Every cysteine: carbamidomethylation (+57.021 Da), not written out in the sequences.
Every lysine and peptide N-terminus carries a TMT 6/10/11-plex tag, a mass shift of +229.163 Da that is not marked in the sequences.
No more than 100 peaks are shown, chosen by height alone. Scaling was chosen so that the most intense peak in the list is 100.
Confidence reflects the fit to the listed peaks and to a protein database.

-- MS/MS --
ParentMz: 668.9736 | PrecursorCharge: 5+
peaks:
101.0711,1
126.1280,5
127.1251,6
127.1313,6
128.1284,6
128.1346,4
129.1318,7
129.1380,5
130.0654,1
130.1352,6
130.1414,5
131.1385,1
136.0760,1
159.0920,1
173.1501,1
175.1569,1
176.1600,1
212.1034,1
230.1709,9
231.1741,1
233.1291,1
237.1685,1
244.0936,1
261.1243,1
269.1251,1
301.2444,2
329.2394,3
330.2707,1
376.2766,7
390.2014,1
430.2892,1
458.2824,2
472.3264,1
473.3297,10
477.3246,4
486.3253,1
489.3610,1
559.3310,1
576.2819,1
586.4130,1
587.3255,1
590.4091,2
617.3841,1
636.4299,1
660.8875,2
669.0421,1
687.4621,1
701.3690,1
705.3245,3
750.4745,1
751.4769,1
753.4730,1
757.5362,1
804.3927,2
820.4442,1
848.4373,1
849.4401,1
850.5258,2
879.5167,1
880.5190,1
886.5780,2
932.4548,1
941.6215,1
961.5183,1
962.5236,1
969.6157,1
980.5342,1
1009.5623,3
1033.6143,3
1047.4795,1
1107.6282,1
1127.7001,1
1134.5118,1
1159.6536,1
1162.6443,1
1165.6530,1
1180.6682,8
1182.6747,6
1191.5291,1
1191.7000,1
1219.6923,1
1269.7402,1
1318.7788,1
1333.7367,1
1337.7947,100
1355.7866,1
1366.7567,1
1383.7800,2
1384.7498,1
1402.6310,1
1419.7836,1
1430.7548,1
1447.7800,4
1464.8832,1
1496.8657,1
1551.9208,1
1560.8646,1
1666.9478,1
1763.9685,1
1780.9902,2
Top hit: KLGEM(+15.99)WNNLNDSEKQPYITK
Confidence: good
Monoisotopic mass: 3339.8308 Da
Explained intensity: 37%
Bond coverage: 15 of 19
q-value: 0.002
Source protein: High mobility group protein B3 (HMGB3, O15347)
Organism: Homo sapiens
Observed mass: 3339.832 Da
Labelled peaks: y1 +K (376.2766) | y2 +T (477.3246) | y3 +I (590.4091) | y4 +Y (753.4730) | y5 +P (850.5258) | y8 +EKQ (1464.8832) | y9 +S (1551.9208) | y10 +D (1666.9478) | y11 +N (1780.9902) | b3 +KLG (757.5362) | b4 +E (886.5780) | b5 +M(+15.99) (1033.6143) | b6 +W (1219.6923) | b7 +N (1333.7367) | b8 +N (1447.7800) | b9 +L (1560.8646) | y11-NH3 (1763.9685) | b5-CH4SO (969.6157) | b7-CH4SO (1269.7402) | b8-CH4SO (1383.7800) | b8-NH3 (1430.7548) | b9-CH4SO (1496.8657) | a6 (1191.7000) | a8 (1419.7836) | immonium Q (101.0711) | immonium Y (136.0760) | immonium W (159.0920) | tag ion (230.1709) | reporter ion (126.1280) | reporter ion (127.1251) | reporter ion (127.1313) | reporter ion (128.1284) | reporter ion (128.1346) | reporter ion (129.1318) | reporter ion (129.1380) | reporter ion (130.1352) | reporter ion (130.1414) | reporter ion (131.1385) | tag ion M+1 (231.1741)

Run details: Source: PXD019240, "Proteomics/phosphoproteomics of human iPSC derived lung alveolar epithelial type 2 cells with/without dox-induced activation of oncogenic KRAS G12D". Organism of origin: Homo sapiens. The sample: strain: iPSC line with NKX2-1 GFP and SFTPC tdTomato reporters; material: iPSC-derived alveolar epithelial type 2 cells; genotype: doxycycline-inducible KRAS G12D in AAVS1; extract: whole proteome; tmt mix: doxycycline vs vehicle. Enzyme: trypsin. The measurements were made on Q Exactive HF-X. Processing: isotope clusters collapsed and converted to charge 1; other peaks left as measured.